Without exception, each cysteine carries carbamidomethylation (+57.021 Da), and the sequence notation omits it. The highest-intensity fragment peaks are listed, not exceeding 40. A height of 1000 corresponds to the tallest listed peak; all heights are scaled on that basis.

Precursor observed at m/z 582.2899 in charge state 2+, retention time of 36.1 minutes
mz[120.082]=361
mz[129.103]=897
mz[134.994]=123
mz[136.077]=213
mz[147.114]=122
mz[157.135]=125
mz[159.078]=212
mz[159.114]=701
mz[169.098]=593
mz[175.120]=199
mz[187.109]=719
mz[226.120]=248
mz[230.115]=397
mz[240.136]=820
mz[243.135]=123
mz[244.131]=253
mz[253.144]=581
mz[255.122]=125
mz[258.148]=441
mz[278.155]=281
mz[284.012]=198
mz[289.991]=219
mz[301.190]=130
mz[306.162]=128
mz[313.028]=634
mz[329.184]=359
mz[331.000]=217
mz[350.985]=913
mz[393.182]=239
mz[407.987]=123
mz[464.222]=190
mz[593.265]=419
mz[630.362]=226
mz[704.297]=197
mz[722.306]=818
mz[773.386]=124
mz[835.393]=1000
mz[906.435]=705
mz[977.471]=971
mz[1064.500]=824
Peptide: VSAALEEADKM (prob. 0.99)
Modified residues: none | Molecular formula: C48H82N12O19S | Theoretical neutral mass: 1162.5540 Da | Protein: EP300-interacting inhibitor of differentiation 1 (EID1, Q9Y6B2)
Peak annotations: 159.078 -> int. SA, 159.114 -> a2, 169.098 -> b2-H2O, 187.109 -> b2, 230.115 -> int. SAA, 240.136 -> b3-H2O, 243.135 -> int. LE, 244.131 -> int. DK, 258.148 -> b3, 278.155 -> y2, 301.190 -> a4, 329.184 -> b4, 393.182 -> y3, 464.222 -> y4, 593.265 -> y5, 704.297 -> y6-H2O, 722.306 -> y6, 835.393 -> y7, 906.435 -> y8, 977.471 -> y9, 1064.500 -> y10

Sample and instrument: Species sampled: Homo sapiens. The fragmentation method was HCD.